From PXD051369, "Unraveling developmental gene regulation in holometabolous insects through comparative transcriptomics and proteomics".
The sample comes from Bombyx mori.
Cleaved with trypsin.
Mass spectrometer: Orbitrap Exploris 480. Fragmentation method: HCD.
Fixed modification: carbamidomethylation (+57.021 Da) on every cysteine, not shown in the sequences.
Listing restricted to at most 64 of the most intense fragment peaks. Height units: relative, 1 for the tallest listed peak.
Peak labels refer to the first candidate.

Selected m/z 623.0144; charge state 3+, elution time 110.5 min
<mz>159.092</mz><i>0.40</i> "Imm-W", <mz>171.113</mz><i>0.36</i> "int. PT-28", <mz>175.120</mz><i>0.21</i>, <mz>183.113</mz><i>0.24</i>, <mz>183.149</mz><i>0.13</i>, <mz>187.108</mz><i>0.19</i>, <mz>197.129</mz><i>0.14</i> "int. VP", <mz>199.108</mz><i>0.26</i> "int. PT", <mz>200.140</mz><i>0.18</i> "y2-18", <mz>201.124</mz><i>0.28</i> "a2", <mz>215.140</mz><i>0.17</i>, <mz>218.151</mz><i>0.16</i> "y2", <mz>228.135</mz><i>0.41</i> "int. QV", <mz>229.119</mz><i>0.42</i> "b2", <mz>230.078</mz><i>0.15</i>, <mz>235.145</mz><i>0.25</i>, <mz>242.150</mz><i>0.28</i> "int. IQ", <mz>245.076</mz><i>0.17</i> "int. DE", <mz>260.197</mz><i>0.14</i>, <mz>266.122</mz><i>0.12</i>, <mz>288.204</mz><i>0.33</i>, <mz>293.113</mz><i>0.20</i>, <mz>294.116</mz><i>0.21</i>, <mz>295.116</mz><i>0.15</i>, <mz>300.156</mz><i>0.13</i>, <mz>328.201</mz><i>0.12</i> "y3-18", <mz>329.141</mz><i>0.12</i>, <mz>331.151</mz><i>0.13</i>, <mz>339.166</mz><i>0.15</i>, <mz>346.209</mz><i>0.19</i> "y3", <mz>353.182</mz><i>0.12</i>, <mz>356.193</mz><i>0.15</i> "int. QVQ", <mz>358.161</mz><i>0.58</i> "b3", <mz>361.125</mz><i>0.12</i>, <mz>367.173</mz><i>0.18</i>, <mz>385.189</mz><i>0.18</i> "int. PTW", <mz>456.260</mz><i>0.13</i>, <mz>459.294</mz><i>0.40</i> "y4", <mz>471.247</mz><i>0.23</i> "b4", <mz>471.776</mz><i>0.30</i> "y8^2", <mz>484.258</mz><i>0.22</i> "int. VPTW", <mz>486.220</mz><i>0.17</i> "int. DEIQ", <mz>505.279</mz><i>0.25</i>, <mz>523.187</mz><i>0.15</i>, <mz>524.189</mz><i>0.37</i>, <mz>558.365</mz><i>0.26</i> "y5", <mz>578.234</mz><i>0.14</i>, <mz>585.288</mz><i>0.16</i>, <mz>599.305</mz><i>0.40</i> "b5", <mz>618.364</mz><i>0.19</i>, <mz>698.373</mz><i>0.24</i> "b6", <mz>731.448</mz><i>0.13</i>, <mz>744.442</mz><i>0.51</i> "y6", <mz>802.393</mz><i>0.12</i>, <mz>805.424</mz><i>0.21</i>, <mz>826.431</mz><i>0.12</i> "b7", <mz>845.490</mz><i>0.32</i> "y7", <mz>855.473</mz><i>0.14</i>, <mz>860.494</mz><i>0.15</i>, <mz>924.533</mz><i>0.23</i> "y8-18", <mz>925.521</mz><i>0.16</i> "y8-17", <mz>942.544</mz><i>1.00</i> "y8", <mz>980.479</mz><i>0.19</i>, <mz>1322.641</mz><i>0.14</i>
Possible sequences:
1. LDEIQVQVPTWVLQAK | confident
Modified residues: none
Theoretical neutral mass: 1866.0251 Da
Precursor mass error: -2.0 ppm
Bonds covered: 13 of 15
Neutral mass: 1866.021 Da
Order not fixed by the main ion series: L1-D2, A15-K16